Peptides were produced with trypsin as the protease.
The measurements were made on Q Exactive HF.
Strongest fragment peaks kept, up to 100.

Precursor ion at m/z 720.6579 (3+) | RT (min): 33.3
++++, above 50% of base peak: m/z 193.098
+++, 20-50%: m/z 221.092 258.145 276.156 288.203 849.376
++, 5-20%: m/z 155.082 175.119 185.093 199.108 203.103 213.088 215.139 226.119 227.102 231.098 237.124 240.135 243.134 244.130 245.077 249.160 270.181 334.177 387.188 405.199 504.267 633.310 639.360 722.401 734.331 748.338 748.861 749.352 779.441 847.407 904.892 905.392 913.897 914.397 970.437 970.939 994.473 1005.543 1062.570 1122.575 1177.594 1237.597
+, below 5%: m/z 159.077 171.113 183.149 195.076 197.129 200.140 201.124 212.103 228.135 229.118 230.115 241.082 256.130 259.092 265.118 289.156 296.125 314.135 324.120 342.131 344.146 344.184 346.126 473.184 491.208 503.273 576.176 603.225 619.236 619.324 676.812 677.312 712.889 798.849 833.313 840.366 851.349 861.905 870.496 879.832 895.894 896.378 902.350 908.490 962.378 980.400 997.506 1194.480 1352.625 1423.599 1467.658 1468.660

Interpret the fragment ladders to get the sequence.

From precursor m/z 720.6579 and charge 3+, the neutral mass comes to 2158.952 Da.

The y-ion series, read from the C-terminus, with a start of 19.018 (water plus a proton):
y2 276.156: +257.138 = perhaps E + K, or R + T (order unknown)
y3 405.199: +129.043 = E
y4 504.267: +99.068 = V
y5 633.310: +129.043 = E
y6 748.338: +115.028 = D
y7 847.407: +99.069 = V
y8 994.473: +147.066 = F
y9 1122.575: +128.102 = K
y10 1237.597: +115.022 = D
y11 1352.625: +115.028 = D
y12 1467.658: +115.033 = D
Intact peptide (MH+) less the final y ion: 692.30 = a gap that this step does not resolve

Take a proton (1.007) as the start and read the b series from the N-terminus:
b2 221.092: +220.085 = perhaps G + Y (order unknown)
b3 334.177: +113.085 = L/I

Between the cleavages of b 334.177 and y 1467.658, by the precursor mass: 359.13 = a gap that this step does not resolve

Together the steps give <gap 220.085>L<gap 359.13>DDDKFVDEVE<gap 257.138>, with each open stretch written as its mass. Mass does not tell L from I, so L stands for either.

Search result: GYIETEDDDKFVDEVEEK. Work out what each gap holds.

220.085: GY, 220.085 by calculation
359.13: ETE, 359.133 by calculation
257.138: EK, 257.138 by calculation
The peptide's calculated mass is 2158.943 Da.

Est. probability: 0.99
Ions assigned:
mz,ion
193.10,a2
221.09,b2
849.38,y14 2+
276.16,y2
258.15,y2-H2O
994.47,y8
748.34,y6
243.13,int IE
914.40,y15 2+ isotope
387.19,y3-H2O
847.41,y7
215.14,int IE-CO
905.39,y15-H2O 2+ isotope
633.31,y5
405.20,y3
231.10,int ET
213.09,int ET-H2O
913.90,y15 2+
504.27,y4
904.89,y15-H2O 2+
244.13,int DK
203.10,y3 2+
334.18,b3
245.08,int ED
970.94,y16 2+ isotope
1122.58,y9
734.33,y12 2+
970.44,y16 2+
1237.60,y10
798.85,y13 2+
344.15,int VDE
1352.63,y11
1468.66,y12 isotope
1467.66,y12
201.12,int EV-CO
840.37,y14-H2O 2+
677.31,y11 2+ isotope
676.81,y11 2+
229.12,int EV
346.13,int TED
259.09,int EE
344.18,int IET
241.08,int EE-H2O